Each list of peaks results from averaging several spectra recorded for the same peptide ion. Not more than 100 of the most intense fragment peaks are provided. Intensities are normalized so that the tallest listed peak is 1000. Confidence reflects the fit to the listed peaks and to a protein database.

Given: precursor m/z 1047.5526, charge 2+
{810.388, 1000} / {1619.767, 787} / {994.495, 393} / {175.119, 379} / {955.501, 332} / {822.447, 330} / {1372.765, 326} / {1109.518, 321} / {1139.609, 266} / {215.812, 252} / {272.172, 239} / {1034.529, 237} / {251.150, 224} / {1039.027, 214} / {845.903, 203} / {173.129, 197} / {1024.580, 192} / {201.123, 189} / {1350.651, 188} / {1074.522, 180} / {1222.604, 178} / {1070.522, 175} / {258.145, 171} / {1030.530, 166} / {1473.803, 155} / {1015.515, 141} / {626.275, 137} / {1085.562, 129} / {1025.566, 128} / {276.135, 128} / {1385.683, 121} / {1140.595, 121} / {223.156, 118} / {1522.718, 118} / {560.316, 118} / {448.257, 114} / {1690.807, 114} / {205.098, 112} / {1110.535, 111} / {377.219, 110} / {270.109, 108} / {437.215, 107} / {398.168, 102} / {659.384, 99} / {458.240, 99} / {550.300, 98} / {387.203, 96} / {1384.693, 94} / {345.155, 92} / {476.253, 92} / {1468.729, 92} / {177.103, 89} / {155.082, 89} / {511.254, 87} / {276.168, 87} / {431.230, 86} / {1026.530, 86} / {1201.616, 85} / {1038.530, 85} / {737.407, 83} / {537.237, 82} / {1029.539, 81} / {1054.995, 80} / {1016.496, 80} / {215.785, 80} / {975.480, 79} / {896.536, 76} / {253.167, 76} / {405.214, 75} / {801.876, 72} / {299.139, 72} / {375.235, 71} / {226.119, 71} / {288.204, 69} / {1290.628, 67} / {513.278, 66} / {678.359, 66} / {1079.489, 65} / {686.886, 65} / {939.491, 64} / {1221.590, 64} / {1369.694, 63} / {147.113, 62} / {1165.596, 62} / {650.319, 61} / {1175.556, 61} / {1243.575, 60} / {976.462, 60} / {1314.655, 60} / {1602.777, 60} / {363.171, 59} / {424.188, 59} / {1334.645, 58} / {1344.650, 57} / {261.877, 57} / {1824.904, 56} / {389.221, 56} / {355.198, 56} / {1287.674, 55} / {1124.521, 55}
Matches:
  LRGGEIVALDDQYTFLQR, 0.90
Molecular formula: C93H148N26O29 | Calculated mass: 2093.0906 Da | Bond coverage: 5 of 17 | Taxon: Escherichia coli | Residues whose order the peaks leave open: L1-R2, G3-E5, I6-D10, Q12-Q17
Fragment matches: y1 175.119; b2-NH3 253.167; internal FLQ 389.221; b5 513.278; y7 955.501; b10 1024.580; y8 1070.522; b11 1139.609; b11 isotope 1140.595; y16 1824.904

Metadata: Origin (species): Escherichia coli. Fragmentation by HCD.